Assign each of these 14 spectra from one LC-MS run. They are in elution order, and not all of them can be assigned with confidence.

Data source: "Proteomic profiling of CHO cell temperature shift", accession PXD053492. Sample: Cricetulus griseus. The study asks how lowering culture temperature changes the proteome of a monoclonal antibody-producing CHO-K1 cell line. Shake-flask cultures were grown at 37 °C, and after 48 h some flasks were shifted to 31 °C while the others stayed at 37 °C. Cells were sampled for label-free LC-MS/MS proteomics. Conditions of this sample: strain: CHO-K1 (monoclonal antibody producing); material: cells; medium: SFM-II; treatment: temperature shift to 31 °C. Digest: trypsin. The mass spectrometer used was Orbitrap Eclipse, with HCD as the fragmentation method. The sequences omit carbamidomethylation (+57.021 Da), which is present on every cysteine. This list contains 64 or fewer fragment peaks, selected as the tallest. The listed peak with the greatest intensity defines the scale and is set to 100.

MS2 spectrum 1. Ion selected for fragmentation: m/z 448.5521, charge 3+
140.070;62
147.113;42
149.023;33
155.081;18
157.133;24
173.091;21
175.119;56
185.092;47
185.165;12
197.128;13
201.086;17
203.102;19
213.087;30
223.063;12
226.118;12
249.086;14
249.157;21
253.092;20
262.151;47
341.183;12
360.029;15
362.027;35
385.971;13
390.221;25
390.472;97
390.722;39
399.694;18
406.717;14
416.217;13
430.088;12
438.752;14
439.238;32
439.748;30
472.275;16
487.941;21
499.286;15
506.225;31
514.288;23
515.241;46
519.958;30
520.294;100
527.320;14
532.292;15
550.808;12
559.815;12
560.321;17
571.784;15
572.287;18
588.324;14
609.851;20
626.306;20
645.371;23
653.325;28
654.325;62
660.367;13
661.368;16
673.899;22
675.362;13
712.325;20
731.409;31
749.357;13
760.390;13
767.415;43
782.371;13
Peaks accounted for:
- y9++, 515.241
- y1+, 147.113
- a2+, 173.091
- y10++ 13C, 572.287
- b2+, 201.086
- y10++, 571.784
- y7++, 406.717
- y6+, 675.362
- y4-NH3+, 416.217
Top hit: EALGCHIEQGTK isolated at M+1 55%

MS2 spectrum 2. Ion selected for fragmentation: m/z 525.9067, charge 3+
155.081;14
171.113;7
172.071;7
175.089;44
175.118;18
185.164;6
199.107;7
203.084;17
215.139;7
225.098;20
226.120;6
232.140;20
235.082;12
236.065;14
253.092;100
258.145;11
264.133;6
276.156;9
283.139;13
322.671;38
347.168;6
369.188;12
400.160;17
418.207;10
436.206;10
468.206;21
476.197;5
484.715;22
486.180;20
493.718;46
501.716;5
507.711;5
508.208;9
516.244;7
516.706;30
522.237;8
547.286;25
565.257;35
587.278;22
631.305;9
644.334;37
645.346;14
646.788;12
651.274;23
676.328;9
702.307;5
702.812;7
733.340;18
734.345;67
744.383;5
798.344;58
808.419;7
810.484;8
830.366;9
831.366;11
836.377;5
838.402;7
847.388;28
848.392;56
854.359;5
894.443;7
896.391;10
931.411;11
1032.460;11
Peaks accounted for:
- b8-H2O+, 798.344
- y5++, 322.671
- y5+, 644.334
- y10++, 565.257
- y4+, 547.286
- internal PQYPT, 587.278
- internal PTGDD, 486.180
- b2+, 155.081
- b3+, 283.139
- y11++, 646.788
- internal DPR, 369.188
- y8+, 931.411
- y2-H2O+, 258.145
- y9+, 1032.460
- y2+, 276.156
- y12-NH3++ 13C, 702.812
- y12-NH3++, 702.307
Top hit: GPQYPTGDDPRDEK isolated at M+1 99%
Calculated mass: 1573.7009 Da
Share of listed intensity explained: 30%
Bond coverage: 8 of 13

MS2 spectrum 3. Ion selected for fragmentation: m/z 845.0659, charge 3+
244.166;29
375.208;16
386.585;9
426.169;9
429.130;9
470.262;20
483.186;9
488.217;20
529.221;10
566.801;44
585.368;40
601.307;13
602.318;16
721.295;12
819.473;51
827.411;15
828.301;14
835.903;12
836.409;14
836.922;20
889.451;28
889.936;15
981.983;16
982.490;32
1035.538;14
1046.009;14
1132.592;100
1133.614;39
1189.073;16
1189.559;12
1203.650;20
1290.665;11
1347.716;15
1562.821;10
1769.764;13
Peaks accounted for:
- y10+, 1132.592
- y7+, 819.473
- y10++, 566.801
- y5+, 585.368
- y20++ 13C, 982.490
- y18++, 889.451
- y11+, 1203.650
- y17-H2O++, 836.922
- y25++, 1189.073
- y20++, 981.983
- y11++, 602.318
- y13+, 1347.716
- y22++, 1046.009
- y9+, 1035.538
- y12+, 1290.665
- b5-NH3+, 426.169
- b6-NH3+, 483.186
Top hit: GVDGNGAGQSQAGSGSAPSEPHPVLEK 90%
Calculated mass: 2532.1841 Da
Share of listed intensity explained: 62%
Bond coverage: 11 of 26

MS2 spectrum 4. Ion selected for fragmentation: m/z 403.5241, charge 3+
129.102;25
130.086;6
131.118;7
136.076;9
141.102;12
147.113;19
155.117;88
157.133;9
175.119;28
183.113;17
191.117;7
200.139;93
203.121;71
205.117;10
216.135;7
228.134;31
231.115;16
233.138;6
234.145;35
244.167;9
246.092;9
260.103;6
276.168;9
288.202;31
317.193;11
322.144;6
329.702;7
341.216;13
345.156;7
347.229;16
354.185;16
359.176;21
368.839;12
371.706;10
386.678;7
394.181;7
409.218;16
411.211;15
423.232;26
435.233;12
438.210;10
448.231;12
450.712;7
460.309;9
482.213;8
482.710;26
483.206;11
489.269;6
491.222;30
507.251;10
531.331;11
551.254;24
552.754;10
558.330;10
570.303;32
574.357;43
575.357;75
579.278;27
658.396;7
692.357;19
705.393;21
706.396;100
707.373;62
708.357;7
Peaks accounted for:
- a2+, 200.139
- y5+, 707.373
- y4+, 570.303
- b2+, 228.134
- y7++, 491.222
- y1+, 175.119
- y7-NH3++, 482.710
- y3+, 423.232
- y5++, 354.185
- y6++, 411.211
- y2+, 276.168
- y7-H2O++, 482.213
Top hit: NICNHFFTR 99%
Calculated mass: 1207.5557 Da
Share of listed intensity explained: 28%
Bond coverage: 7 of 8

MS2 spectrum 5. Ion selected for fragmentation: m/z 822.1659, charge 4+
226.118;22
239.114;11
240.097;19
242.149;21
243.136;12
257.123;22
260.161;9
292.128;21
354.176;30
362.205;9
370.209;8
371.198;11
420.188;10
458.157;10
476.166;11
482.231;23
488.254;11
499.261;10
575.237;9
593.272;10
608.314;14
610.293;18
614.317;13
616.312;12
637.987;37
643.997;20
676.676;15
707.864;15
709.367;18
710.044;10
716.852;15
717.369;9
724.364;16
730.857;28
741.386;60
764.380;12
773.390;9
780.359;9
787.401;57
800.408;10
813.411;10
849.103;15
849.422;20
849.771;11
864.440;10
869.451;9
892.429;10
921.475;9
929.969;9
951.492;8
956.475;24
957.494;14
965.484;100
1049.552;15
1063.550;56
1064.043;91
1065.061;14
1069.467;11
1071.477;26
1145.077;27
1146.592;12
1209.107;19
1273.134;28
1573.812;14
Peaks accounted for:
- b17++, 965.484
- b19++ 13C, 1064.043
- y6+, 741.386
- b13++, 787.401
- b19++, 1063.550
- internal QQP, 354.176
- b22++, 1273.134
- b12++, 730.857
- b20++, 1145.077
- b17-H2O++, 956.475
- internal QP, 226.118
- internal QQ, 257.123
- internal YQ, 292.128
- y2-H2O+, 242.149
- b17+++, 643.997
- b21++, 1209.107
- b19+++, 709.367
- internal PQQQQ, 610.293
- y6-NH3+, 724.364
- b22+++, 849.103
- b13+, 1573.812
- b5+, 608.314
- y2-NH3+, 243.136
- internal PVYQQ, 616.312
- y3-NH3+, 371.198
- internal PVYQ, 488.254
- y4-NH3+, 499.261
- b7+, 864.440
- internal YQQ, 420.188
- y2+, 260.161
- y7+, 869.451
- b16++, 929.969
- y3-H2O+, 370.209
Top hit: RPPEQQQPQPHHIPTSAPVYQQPQQQQL 90%
Calculated mass: 3284.6439 Da
Share of listed intensity explained: 67%
Bond coverage: 11 of 27

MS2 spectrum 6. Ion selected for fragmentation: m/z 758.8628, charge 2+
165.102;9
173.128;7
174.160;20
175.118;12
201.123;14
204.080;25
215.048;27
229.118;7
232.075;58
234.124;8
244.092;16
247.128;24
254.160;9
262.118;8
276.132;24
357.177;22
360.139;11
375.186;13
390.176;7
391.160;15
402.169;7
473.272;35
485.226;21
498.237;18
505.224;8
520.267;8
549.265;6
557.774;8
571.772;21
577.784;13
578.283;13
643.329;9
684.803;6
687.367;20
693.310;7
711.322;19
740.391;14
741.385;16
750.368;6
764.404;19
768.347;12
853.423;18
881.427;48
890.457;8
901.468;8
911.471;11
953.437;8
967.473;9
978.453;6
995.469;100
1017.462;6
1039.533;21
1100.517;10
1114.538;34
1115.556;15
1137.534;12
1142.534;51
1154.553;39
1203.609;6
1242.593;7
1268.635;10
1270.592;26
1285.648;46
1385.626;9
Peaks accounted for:
- b9+, 995.469
- b2+, 232.075
- b10+, 1142.534
- b8+, 881.427
- y11+, 1285.648
- a10+, 1114.538
- b11+, 1270.592
- a2+, 204.080
- internal FQ, 276.132
- y2+, 247.128
- y3-H2O+, 357.177
- b10++, 571.772
- b4+, 485.226
- b6+, 711.322
- b9++, 498.237
- internal QD, 244.092
- internal FQD, 391.160
- y3+, 375.186
- b7+, 768.347
- y11++, 643.329
- internal PR, 254.160
- a9+, 967.473
- b12+, 1385.626
- y4-NH3+, 505.224
- internal NF, 262.118
- internal NF-CO, 234.124
- b12++, 693.310
- y2-H2O+, 229.118
- a11+, 1242.593
- internal NFQ, 390.176
- b12-NH3++, 684.803
Top hit: ACPRPEGLNFQDL 99%
Calculated mass: 1515.7140 Da
Share of listed intensity explained: 61%
Bond coverage: 9 of 12

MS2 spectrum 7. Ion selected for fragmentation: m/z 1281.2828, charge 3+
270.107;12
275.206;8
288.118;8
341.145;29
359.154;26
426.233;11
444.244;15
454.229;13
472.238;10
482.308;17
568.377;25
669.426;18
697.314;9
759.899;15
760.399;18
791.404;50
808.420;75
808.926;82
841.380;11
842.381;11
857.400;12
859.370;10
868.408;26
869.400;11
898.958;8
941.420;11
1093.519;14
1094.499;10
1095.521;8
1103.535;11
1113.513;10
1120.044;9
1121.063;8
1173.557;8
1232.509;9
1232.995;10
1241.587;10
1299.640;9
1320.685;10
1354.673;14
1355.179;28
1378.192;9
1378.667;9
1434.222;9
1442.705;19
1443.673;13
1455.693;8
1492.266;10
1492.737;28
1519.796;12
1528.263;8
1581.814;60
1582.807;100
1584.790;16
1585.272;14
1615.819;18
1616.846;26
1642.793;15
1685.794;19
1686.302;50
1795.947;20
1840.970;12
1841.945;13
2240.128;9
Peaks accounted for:
- y14+ 13C, 1582.807
- y14+, 1581.814
- y31++ 13C, 1686.302
- y14++, 791.404
- b4-H2O+, 341.145
- b4+, 359.154
- y5+, 568.377
- y26++, 1442.705
- y31++, 1685.794
- y6+, 669.426
- y29++, 1584.790
- a5+, 444.244
- b5-H2O+, 454.229
- b3-H2O+, 270.107
- b9-H2O+ 13C, 842.381
- b10-NH3+, 941.420
- b9-H2O+, 841.380
- b5+, 472.238
- y24++, 1320.685
- b9+, 859.370
- y20+, 2240.128
- y25++, 1378.192
- y2+, 275.206
- b3+, 288.118
Top hit: EGTAISDNAVEDSSIISEEVN[+0.9840]VPSVEEQQDTPPVKK 45%

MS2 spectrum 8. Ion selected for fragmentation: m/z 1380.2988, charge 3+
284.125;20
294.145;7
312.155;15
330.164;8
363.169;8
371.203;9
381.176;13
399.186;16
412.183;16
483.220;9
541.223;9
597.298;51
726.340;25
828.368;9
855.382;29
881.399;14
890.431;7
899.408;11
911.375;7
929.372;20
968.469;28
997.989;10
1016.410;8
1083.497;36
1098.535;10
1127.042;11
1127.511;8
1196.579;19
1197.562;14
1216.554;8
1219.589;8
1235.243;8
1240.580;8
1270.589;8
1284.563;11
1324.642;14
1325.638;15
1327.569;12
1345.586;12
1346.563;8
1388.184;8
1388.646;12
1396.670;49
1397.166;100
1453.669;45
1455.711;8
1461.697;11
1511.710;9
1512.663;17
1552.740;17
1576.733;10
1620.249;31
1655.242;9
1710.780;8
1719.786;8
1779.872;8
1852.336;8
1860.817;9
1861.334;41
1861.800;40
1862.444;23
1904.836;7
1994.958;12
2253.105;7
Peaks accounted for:
- y26++, 1397.166
- y5+, 597.298
- y12+, 1453.669
- y35++, 1861.334
- y9+, 1083.497
- y30++, 1620.249
- y7+, 855.382
- y8+, 968.469
- y6+, 726.340
- internal PAD, 284.125
- y10+, 1196.579
- y13+, 1552.740
- b4-H2O+, 399.186
- internal PADQ, 412.183
- b3-H2O+, 312.155
- y11+ 13C, 1325.638
- b9-H2O+, 881.399
- y11+, 1324.642
- y18+, 1994.958
- b13-H2O+, 1327.569
- b13+, 1345.586
- y26-NH3++, 1388.646
- y27++, 1461.697
- b9+, 899.408
- y29++, 1576.733
- y18++, 997.989
- y4-NH3+, 483.220
- y3+, 371.203
- b8+, 828.368
- y35-H2O++, 1852.336
- b12+, 1216.554
- y15+, 1779.872
- y32++, 1719.786
- y32-H2O++, 1710.780
- b3+, 330.164
- y23++, 1219.589
- y36++, 1904.836
- y15++, 890.431
Top hit: EVTSPADQASETEPQ[+0.9840]EGEGSLGSANLVEQLDIEEPEHSK isolated at M+1 70%; alternatively EVTSPADQASETEPQEGEGSLGSANLVEQLDIEEPEHSK isolated at M+2 20%

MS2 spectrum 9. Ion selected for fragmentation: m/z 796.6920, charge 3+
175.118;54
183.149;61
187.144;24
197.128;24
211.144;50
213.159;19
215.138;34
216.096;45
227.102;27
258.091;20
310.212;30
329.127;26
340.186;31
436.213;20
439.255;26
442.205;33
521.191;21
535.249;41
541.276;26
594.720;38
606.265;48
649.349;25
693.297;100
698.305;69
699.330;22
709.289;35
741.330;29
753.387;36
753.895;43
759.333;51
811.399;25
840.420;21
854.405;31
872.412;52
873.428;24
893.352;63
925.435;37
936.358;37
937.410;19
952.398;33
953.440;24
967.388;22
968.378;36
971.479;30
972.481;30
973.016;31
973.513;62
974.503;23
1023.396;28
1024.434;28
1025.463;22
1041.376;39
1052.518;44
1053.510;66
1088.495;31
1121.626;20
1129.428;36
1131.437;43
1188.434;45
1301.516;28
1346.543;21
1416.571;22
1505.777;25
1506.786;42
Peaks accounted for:
- y6+, 693.297
- y7-H2O+, 893.352
- y1+, 175.118
- b8+, 872.412
- b7+, 759.333
- y5+, 606.265
- y9+, 1131.437
- y8+, 968.378
- y12++, 709.289
- b2+, 215.138
- b8-H2O+, 854.405
- b9+ 13C, 972.481
- b9+, 971.479
- b7-H2O+, 741.330
- internal PCA, 329.127
- internal PCALV, 541.276
- b2-H2O+, 197.128
- a2+, 187.144
- y11+, 1346.543
Top hit: LTESPCALVASQYGW[+31.9898]SGNMER 90%
Calculated mass: 2387.0522 Da
Share of listed intensity explained: 34%
Bond coverage: 10 of 20

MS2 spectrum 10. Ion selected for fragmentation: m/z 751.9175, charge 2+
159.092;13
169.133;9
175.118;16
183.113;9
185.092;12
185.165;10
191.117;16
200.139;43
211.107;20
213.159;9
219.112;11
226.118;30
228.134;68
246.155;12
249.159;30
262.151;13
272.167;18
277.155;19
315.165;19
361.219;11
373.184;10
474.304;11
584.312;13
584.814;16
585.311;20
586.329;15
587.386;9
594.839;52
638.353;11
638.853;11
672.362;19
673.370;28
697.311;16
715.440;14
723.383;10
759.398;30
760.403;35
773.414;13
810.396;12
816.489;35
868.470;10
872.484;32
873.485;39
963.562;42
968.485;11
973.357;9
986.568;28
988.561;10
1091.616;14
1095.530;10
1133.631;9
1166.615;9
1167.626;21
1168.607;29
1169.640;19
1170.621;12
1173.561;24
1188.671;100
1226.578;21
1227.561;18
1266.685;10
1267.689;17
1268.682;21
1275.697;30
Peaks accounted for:
- y10+, 1188.671
- b2+, 228.134
- y10++, 594.839
- a2+, 200.139
- y8+, 963.562
- y7+, 816.489
- y11+, 1275.697
- b2-NH3+, 211.107
- b3+, 315.165
- y1+, 175.118
- y10-NH3++, 586.329
- y6+, 715.440
- y9+, 1091.616
- y2+, 262.151
- y3+, 361.219
- y11++ 13C, 638.853
- y4+, 474.304
- y11++, 638.353
- internal PQF, 373.184
- y5+, 587.386
Top hit: NLSPQFTQLLVSR 99%
Calculated mass: 1501.8253 Da
Share of listed intensity explained: 41%
Bond coverage: 11 of 12

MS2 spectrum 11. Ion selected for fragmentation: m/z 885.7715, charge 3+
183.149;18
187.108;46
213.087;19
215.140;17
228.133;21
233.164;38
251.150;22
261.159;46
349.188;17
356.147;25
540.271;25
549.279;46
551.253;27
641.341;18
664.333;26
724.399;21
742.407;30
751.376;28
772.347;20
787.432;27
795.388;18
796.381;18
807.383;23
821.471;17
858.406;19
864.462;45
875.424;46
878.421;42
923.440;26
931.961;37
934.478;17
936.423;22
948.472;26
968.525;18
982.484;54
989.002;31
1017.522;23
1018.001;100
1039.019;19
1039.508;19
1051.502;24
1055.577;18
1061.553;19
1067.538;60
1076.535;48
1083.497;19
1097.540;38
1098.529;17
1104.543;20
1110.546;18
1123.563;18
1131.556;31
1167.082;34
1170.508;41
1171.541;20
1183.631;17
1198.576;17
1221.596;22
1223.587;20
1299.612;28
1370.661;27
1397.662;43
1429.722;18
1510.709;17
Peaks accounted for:
- a2+, 187.108
- y18++, 1039.019
- y9+, 1055.577
- y10+, 1183.631
- y7+, 821.471
Top hit: DVYSLTPTHDDVQQSFFLAETLK isolated at M+1 60%

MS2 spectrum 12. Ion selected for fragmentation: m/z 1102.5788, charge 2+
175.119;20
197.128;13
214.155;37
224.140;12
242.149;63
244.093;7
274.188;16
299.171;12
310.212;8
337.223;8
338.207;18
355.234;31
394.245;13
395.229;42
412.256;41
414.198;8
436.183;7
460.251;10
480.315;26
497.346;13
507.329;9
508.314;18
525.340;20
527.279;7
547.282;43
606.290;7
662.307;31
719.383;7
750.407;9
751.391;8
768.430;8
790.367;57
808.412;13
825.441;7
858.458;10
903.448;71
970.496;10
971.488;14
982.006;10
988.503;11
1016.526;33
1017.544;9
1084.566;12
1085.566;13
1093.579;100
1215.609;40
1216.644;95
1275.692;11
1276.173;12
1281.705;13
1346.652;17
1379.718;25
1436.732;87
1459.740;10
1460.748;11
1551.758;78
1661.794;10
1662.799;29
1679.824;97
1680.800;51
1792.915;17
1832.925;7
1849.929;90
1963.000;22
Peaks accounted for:
- precursor-H2O++, 1093.579
- y15+, 1679.824
- y11+, 1216.644
- y17+, 1849.929
- y13+, 1436.732
- y14+, 1551.758
- y8+, 903.448
- b2+, 242.149
- y7+, 790.367
- y5+, 547.282
- b4-NH3+, 395.229
- b4+, 412.256
- a2+, 214.155
- y9+, 1016.526
- b3+, 355.234
- y6+, 662.307
- y15-NH3+, 1662.799
- y12+, 1379.718
- y18+, 1963.000
- y1+, 175.119
- b5+, 525.340
- b5-NH3+, 508.314
- b3-NH3+, 338.207
- y16+, 1792.915
- y2+, 274.188
- b9-NH3+, 971.488
- a5+, 497.346
- b4-H2O+, 394.245
- y10-H2O+, 1085.566
- b8-NH3+, 808.412
- b2-H2O+, 224.140
- internal GIQ, 299.171
- b10-NH3+, 1084.566
- b9+, 988.503
- y18++, 982.006
- b9-H2O+, 970.496
- y4+, 460.251
- y15-H2O+, 1661.794
- b5-H2O+, 507.329
- b7-H2O+, 750.407
- internal GIQD, 414.198
- b3-H2O+, 337.223
- b7-NH3+, 751.391
- b7+, 768.430
- b8+, 825.441
- y17-NH3+, 1832.925
- internal QD, 244.093
Top hit: QLIGIQDGYLSLLQDSGEVR 99%
Calculated mass: 2203.1485 Da
Share of listed intensity explained: 84%
Bond coverage: 16 of 19

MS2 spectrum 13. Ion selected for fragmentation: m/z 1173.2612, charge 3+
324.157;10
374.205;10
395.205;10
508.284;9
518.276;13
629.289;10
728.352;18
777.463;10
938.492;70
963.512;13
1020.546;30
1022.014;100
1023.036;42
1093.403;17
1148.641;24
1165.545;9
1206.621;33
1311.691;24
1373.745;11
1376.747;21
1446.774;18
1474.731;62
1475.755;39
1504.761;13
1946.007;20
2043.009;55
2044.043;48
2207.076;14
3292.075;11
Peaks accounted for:
- y19++, 1022.014
- b8+, 938.492
- b12+, 1474.731
- y19+, 2043.009
- y11+, 1206.621
- y10+, 1020.546
- b11+, 1311.691
- b10+, 1148.641
- y13+, 1376.747
- y18+, 1946.007
- b6+, 728.352
- y9+, 963.512
- y14+, 1504.761
- b9++, 518.276
- b5+, 629.289
- y7+, 777.463
- internal PIY, 374.205
- internal PPE, 324.157
- y3+, 395.205
- y4+, 508.284
Top hit: ERVEDVPIPIYYPPESQQGLWGGEGVILGYR isolated at M+1 99%
Calculated mass: 3515.7725 Da
Share of listed intensity explained: 73%
Bond coverage: 16 of 30

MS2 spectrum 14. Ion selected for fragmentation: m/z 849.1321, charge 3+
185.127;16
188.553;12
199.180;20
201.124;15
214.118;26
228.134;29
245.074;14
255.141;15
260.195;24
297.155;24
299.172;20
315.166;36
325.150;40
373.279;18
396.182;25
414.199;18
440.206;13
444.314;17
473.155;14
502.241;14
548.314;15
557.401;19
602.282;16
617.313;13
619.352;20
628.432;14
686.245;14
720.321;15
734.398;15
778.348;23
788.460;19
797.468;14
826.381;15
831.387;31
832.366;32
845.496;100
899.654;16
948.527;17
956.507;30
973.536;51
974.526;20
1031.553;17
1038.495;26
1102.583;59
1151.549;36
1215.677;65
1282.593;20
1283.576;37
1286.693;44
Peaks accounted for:
- y8+, 845.496
- y11+, 1215.677
- y10+, 1102.583
- y9+, 973.536
- y12+, 1286.693
- b3+, 315.166
- y9-NH3+, 956.507
- internal NI, 228.134
- b2+, 214.118
- b3-H2O+, 297.155
- y2+, 260.195
- internal LAN, 299.172
- y7+, 788.460
- y5+, 557.401
- y3+, 373.279
- b10+, 1031.553
- y4+, 444.314
- b6-H2O+, 602.282
- internal AL, 185.127
- y6+, 628.432
Top hit: VNTFSALANINLALEQGCALALLK isolated at M+1 98%
Calculated mass: 2543.3781 Da
Share of listed intensity explained: 53%
Bond coverage: 14 of 23